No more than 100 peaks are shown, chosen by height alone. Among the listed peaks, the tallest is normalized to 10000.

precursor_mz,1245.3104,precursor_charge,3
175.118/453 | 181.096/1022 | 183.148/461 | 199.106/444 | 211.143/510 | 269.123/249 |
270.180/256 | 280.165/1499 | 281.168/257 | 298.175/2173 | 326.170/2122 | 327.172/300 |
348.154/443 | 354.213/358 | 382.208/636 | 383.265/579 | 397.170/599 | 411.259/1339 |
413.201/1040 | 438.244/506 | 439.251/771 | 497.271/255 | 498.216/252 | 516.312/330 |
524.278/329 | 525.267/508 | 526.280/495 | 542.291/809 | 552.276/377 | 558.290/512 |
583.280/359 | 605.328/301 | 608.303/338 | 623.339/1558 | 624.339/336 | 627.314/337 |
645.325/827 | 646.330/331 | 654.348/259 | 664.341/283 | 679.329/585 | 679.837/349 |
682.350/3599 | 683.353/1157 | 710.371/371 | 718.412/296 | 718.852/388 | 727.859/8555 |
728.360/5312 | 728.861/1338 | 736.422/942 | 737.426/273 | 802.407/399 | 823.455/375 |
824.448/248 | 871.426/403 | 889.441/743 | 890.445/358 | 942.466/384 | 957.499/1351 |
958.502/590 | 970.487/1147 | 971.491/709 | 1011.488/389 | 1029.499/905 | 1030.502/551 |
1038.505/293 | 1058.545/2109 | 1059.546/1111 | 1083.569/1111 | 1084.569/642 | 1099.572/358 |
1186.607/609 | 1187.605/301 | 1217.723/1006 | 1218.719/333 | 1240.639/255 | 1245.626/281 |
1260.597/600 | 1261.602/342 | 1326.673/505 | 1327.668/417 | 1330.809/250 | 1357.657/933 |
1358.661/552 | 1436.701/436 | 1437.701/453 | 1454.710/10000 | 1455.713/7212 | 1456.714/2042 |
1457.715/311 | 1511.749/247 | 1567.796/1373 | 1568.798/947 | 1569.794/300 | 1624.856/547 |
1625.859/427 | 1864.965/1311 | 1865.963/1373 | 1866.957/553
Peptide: none found
Neutral mass: 3732.909 Da

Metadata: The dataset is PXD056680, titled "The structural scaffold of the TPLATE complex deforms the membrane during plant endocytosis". The specimen is from Arabidopsis thaliana. Purified TPLATE complex crosslinked with DSSO in solution, reduced, alkylated, Trypsin/LysC digested; nanoLC on 50 cm μPAC C18 column, Orbitrap Fusion Lumos data-dependent acquisition with stepped HCD. Digested with trypsin.